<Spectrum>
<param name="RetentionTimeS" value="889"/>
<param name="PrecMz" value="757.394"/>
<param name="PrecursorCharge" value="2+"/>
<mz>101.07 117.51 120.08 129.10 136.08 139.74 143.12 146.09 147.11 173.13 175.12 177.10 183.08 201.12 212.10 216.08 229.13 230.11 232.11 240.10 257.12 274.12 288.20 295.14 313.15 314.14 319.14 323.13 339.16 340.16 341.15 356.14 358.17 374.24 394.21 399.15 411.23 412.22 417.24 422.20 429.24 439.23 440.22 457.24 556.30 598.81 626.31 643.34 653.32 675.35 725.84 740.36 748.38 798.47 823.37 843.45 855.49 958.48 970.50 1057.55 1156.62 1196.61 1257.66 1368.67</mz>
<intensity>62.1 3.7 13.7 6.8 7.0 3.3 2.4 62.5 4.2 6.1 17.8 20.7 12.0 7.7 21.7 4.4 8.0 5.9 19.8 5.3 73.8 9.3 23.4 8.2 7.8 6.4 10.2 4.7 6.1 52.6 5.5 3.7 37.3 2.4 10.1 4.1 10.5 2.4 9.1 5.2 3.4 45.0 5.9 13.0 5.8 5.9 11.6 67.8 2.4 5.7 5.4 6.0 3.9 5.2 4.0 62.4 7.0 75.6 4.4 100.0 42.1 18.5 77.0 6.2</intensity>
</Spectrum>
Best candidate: (cam)-AQTVVDSLPEELR (0.70)
Precursor neutral mass: 1512.773 Da
Assigned peaks: a1+ = 101.07; internal-TV-CO = 173.13; y1+ = 175.12; internal-TV = 201.12; internal-QT-H2O = 212.10; a2+ = 229.13; internal-QT = 230.11; b2-NH3+ = 240.10; b2+ = 257.12; y2+ = 288.20; b3-H2O+ = 340.16; b3-NH3+ = 341.15; internal-PEE = 356.14; b3+ = 358.17; y3+ = 417.24; a4+ = 429.24; b4-H2O+ = 439.23; b4+ = 457.24; b5+ = 556.30; y5-NH3+ = 626.31; y5+ = 643.34; b6-H2O+ = 653.32; y7+ = 843.45; y8+ = 958.48; y9+ = 1057.55; y10+ = 1156.62; y11+ = 1257.66

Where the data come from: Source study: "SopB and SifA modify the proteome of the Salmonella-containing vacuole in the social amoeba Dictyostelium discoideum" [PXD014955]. The study's record names Dictyostelium discoideum and Salmonella enterica subsp. enterica serovar Typhimurium str. 14028S. The sample was digested using trypsin. These are HCD spectra acquired on Q Exactive.